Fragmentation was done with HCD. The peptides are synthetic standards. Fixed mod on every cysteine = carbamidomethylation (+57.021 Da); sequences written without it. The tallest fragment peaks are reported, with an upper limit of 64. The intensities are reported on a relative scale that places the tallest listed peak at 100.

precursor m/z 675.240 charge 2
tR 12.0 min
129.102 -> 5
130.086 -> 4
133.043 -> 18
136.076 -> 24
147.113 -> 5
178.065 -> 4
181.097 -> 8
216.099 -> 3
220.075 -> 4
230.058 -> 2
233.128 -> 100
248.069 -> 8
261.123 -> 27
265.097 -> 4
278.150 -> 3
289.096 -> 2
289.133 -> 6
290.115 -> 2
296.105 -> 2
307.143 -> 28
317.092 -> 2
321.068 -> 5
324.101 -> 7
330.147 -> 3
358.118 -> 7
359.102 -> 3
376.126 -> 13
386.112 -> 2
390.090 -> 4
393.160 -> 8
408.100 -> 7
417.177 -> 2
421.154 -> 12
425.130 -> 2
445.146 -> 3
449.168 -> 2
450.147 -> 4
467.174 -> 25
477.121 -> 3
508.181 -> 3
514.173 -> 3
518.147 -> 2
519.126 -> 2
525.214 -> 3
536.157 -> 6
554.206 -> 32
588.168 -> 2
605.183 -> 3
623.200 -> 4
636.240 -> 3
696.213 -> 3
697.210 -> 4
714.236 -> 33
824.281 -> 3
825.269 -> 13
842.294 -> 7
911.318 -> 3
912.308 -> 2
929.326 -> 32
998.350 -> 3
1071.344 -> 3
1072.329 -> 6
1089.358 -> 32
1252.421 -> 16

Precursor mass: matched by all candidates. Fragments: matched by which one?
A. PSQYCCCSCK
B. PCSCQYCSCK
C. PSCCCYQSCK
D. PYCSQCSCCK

PYCSQCSCCK (D). Matches among the b and y ions: 6 for A, 4 for B, 3 for C and 13 for D.

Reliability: near certain
Fragment annotation:
| m/z | ion |
|---|---|
| 233.128 | a2 |
| 714.236 | y5 |
| 554.206 | y4 |
| 1089.358 | y8 |
| 929.326 | y7 |
| 307.143 | y2 |
| 261.123 | b2 |
| 467.174 | y3 |
| 136.076 | imm(Y) |
| 133.043 | imm(C(cam)) |
| 1252.421 | y9 |
| 825.269 | y6-NH3 |
| 376.126 | internal CSQ |
| 421.154 | b3 |
| 248.069 | internal CS |
| 393.160 | a3 |
| 842.294 | y6 |
| 358.118 | internal CSQ-H2O |
| 324.101 | internal YC |
| 408.100 | internal CSC |
| 1072.329 | y8-NH3 |
| 536.157 | internal CSQC |
| 289.133 | y2-H2O |
| 321.068 | internal CC |
| 147.113 | y1 |
| 129.102 | y1-H2O |
| 390.090 | internal CSC-H2O |
| 697.210 | y5-NH3 |
| 450.147 | y3-NH3 |
| 220.075 | internal CS-CO |
| 130.086 | y1-NH3 |
| 824.281 | y6-H2O |
| 508.181 | b4 |
| 1071.344 | y8-H2O |
| 216.099 | internal SQ |
| 911.318 | y7-H2O |
| 636.240 | b5 |
| 290.115 | y2-NH3 |
| 912.308 | y7-NH3 |
| 230.058 | internal CS-H2O |
| 289.096 | internal QC |
| 296.105 | internal YC-CO |